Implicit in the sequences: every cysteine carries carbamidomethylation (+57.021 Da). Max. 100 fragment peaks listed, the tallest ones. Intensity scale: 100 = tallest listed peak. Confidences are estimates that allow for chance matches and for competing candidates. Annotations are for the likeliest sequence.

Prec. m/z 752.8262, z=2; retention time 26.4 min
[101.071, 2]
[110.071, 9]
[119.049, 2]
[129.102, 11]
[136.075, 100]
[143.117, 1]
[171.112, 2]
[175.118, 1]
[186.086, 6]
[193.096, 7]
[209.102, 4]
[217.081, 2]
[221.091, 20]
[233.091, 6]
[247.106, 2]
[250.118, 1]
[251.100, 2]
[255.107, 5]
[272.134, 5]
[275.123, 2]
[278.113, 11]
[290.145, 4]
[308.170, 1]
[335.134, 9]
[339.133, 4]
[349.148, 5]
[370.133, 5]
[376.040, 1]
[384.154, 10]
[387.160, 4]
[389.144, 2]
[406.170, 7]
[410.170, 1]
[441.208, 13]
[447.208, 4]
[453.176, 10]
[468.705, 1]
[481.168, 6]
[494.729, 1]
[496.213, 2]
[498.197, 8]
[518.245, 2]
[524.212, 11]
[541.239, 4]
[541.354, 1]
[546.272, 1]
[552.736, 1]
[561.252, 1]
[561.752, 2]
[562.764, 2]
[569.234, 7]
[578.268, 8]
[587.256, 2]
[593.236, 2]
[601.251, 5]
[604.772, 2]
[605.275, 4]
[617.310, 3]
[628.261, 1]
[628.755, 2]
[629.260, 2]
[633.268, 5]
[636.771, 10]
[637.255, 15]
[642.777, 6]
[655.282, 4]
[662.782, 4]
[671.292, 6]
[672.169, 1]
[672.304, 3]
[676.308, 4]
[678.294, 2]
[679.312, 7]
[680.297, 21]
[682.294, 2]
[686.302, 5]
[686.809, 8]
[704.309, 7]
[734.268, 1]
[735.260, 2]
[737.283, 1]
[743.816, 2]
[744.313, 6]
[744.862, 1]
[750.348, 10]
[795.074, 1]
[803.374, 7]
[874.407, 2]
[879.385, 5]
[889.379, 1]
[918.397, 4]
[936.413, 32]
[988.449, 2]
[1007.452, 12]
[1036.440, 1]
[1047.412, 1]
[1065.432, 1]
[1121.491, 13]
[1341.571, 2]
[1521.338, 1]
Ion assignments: 110.07 (imm(H)), 136.08 (imm(Y)), 143.12 (int(AV-CO)), 171.11 (int(AV)), 186.09 (int(NA)), 193.10 (a2), 209.10 (int(HA)), 221.09 (b2), 250.12 (int(YN-CO)), 275.12 (int(HH)), 278.11 (int(YN)), 308.17 (int(HAV)), 335.13 (int(GYN)), 349.15 (int(YNA)), 384.15 (b3), 406.17 (int(GYNA)), 441.21 (y4), 447.21 (int(ATHH)), 468.71 (y9++), 481.17 (b4-NH3), 498.20 (b4), 524.21 (b10-NH3++), 541.24 (a5), 552.74 (y11-NH3++), 561.25 (y11++), 561.75 (y11++ isotope), 569.23 (b5), 578.27 (y5), 601.25 (b11++), 628.26 (b12-NH3++), 636.77 (b12++), 642.78 (y12++), 662.78 (y13-NH3++), 671.29 (y13++), 679.31 (y6), 686.30 (b13++), 686.81 (b13++ isotope), 737.28 (b7-H2O), 743.82 (precursor-H2O++), 744.31 (precursor-NH3++), 750.35 (y7), 879.39 (y8), 918.40 (y9-H2O), 936.41 (y9), 1007.45 (y10), 1047.41 (b10-NH3), 1121.49 (y11), 1341.57 (y13)
Rank 1: YGYNAGEATHHAVD 0.99
Modifications: none
Calculated mass: 1503.6379 Da
Error: -0.0 ppm
Matched intensity: 69%
Cleavages seen: 13 of 13
Species: Homo sapiens
Precursor neutral mass: 1503.638 Da

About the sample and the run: Organism(s): Homo sapiens. Experimental condition: method: strong cation exchange fractionation; extract: strong cation exchange peptide fraction; fraction: SCX fraction X. Fragmentation = HCD.